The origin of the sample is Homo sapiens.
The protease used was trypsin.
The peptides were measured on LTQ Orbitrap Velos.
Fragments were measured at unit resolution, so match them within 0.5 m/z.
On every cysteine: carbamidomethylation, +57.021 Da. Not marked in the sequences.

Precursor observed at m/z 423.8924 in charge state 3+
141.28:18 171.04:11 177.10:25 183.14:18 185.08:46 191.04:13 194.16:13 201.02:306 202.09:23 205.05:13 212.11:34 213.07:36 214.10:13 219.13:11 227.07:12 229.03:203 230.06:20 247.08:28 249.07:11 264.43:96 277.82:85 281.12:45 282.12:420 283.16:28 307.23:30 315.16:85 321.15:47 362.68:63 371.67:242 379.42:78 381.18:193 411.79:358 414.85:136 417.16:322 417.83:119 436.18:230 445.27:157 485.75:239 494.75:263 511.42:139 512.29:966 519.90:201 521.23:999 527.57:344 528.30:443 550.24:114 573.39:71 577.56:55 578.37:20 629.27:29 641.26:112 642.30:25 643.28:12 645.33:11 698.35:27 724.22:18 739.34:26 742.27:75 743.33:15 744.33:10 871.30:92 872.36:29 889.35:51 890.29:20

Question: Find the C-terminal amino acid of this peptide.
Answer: R, that is, arginine.

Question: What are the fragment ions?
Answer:
y1 +R[+10.0083]	185.08
y2 +P	282.12
y3 +V	381.18
y4 +F	528.30
y5 +T	629.27
y5^2+	315.16
y9^2+	521.23
b2 +DL	229.03
b6	641.26
b6^2+	321.15
b7 +T	742.27
b7^2+	371.67
b8 +F	889.35
b8^2+	445.27
b9^2+ +V	494.75
y7-H2O	739.34
y9-H2O^2+	512.29
b7-H2O^2+	362.68
b8-H2O	871.30
b8-H2O^2+	436.18
b9-H2O^2+	485.75
a2	201.02
prec-H2O^3+	417.83
b6 isotope	642.30
b7 isotope	743.33
b8-H2O isotope	872.36
b8 isotope	890.29

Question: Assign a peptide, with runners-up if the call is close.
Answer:
#1 DLFHGATFVPR[+10.0083]: 99%

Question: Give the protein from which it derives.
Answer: Large ribosomal subunit protein mL38 (MRPL38, Q96DV4), residues 160 to 170.

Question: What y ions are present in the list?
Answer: y1, y2, y3, y4, y5 and y9.

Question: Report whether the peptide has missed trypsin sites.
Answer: The peptide contains none.

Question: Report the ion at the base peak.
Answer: The peak at m/z 521.23 is assigned to y9^2+, which represents the last 9 residues (FHGATFVPR), charge 2+.